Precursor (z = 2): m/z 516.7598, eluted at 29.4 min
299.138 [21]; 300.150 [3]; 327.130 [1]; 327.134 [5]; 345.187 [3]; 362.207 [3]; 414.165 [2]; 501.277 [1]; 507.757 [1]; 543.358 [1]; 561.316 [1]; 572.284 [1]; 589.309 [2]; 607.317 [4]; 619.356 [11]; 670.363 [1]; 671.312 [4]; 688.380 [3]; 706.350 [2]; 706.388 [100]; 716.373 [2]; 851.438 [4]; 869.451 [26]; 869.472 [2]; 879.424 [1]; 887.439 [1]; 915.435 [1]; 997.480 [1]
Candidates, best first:
- YYSTRPFV (confidence 0.99)
Chemical formula: C50H69N11O13; Calculated mass: 1031.5076 Da; Mass error: -2.5 ppm; Intensity explained: 89%; Bond coverage: 5 of 7; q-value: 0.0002; From protein: TonB-dependent outer membrane receptor ChvT (chvT, A0A0H3CCA6); Organism: Caulobacter vibrioides; Observed mass: 1031.505 Da; Residues whose order the peaks leave open: T4-R5, P6-F7
Fragment matches:
299.138  a2
327.134  b2
345.187  y6-NH3++
362.207  y3
414.165  b3
501.277  y4-NH3
507.757  parent-H2O++
619.356  y5
671.312  b5
688.380  y6-H2O
706.388  y6
851.438  y7-H2O
869.451  y7
887.439  a7
915.435  b7

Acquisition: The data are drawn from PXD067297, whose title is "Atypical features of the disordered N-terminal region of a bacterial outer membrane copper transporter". The origin of the sample is Caulobacter vibrioides NA1000. Conditions of this sample: strain: NA1000; medium: PYE. Digest: trypsin. Run on timsTOF Pro.